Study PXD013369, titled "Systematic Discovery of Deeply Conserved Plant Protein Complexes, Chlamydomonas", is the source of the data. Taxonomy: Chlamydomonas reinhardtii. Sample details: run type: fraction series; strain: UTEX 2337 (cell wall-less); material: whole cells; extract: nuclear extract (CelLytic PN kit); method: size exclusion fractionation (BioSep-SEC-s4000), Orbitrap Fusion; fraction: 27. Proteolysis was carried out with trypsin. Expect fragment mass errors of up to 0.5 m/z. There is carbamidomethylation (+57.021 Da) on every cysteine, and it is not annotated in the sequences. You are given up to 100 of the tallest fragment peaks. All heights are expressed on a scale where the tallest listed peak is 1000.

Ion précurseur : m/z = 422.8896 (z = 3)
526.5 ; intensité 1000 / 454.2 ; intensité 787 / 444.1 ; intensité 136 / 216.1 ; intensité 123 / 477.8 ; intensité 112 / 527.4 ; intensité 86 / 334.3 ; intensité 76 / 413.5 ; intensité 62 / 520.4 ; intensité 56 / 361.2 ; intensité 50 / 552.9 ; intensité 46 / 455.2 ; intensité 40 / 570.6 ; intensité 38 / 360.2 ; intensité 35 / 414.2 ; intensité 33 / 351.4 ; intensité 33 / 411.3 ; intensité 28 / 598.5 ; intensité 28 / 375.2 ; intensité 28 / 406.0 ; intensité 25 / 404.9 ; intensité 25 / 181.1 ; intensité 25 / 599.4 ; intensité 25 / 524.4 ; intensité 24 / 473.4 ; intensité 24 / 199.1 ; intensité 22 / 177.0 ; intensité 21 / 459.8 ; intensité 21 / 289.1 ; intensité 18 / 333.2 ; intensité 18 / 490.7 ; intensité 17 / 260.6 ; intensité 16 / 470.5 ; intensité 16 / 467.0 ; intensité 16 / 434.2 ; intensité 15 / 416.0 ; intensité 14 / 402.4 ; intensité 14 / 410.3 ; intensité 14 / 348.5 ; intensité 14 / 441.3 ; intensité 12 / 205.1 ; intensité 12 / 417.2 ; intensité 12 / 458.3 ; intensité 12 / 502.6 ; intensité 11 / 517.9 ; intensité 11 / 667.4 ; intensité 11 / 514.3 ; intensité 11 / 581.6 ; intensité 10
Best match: AAAFYLAAGAANR 0.65
Precursor neutral mass: 1265.647 Da
Annotated peaks: [(360.2, "y3 +ANR"), (216.1, "y4^2+ +A"), (598.5, "y12^2+"), (361.2, "b4"), (524.4, "b5 +Y"), (414.2, "y4-NH3"), (454.2, "b10^2+ or y9^2+")]